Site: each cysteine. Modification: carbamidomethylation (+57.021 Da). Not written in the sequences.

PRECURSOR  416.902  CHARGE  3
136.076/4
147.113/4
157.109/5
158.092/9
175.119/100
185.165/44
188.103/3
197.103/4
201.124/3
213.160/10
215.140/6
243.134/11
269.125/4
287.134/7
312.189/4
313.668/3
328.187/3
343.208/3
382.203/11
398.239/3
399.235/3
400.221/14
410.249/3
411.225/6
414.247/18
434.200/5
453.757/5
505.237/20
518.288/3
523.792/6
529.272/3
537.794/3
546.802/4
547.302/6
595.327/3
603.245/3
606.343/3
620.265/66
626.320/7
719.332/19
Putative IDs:
- RGPVGRPDAPAR [99%]
Molecular formula: C52H89N21O15
Theoretical neutral mass: 1247.6847 Da
Matched intensity: 41%
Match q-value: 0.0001
Protein's organism: Bombyx mori
Observed mass: 1247.684 Da
Order not shown by the fragments: P3-V4, G5-R6, P10-A11
Identified fragments:
y1	175.119
y3	343.208
y4	414.247
y5	529.272
y6	626.320
y6++	313.668
y10++	518.288
y11++	546.802
b4	410.249
b6++	312.189
b9++	453.757
b11++	537.794
y1-H2O	157.109
y1-NH3	158.092
b2-NH3	197.103
b6-NH3	606.343
precursor-NH3+++	411.225
Likely co-fragmented peptide: IVDASGDR, 2+, precursor 416.71. Ions: b2 213.160, b3 328.187, y4 434.200, y5 505.237, y6 620.265, y7 719.332

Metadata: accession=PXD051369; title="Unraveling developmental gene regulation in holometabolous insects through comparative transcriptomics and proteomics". The sample under study is from Bombyx mori. The protease used was trypsin. Peptides were fragmented with HCD and the spectra were recorded on Orbitrap Exploris 480.